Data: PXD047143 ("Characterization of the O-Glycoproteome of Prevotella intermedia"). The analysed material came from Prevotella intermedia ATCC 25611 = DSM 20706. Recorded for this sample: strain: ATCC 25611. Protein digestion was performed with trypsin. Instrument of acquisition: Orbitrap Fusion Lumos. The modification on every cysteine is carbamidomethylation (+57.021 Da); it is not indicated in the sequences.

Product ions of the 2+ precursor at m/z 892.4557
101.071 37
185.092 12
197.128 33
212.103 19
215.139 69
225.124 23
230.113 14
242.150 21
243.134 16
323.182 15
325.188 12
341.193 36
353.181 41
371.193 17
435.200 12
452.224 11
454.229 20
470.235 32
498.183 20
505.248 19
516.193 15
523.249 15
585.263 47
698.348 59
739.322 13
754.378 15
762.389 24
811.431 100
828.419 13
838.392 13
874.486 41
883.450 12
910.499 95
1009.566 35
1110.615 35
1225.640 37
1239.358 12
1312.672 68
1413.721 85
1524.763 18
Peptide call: EIQTSDTVVLLDEHGK
Reliability: very high, 99%
Runners-up: none
PTMs: none | Calculated monoisotopic mass: 1782.9000 Da | Precursor error: -1.7 ppm | Explained intensity: 80% | Precursor neutral mass: 1782.897 Da | Order taken from the database: E1-I2, H14-K16
Interpreted peaks: 101.071 imm. Q | 212.103 int(QT-H2O) | 215.139 a2 | 225.124 b2-H2O | 230.113 int(QT) | 242.150 int(IQ) | 243.134 b2 | 323.182 y3-H2O | 341.193 y3 | 353.181 b3-H2O | 371.193 b3 | 452.224 y4-H2O | 454.229 b4-H2O | 470.235 y4 | 585.263 y5 | 698.348 y6 | 762.389 y14-H2O++ | 811.431 y7 | 883.450 precursor-H2O++ | 910.499 y8 | 1009.566 y9 | 1110.615 y10 | 1225.640 y11 | 1312.672 y12 | 1413.721 y13 | 1524.763 y14-NH3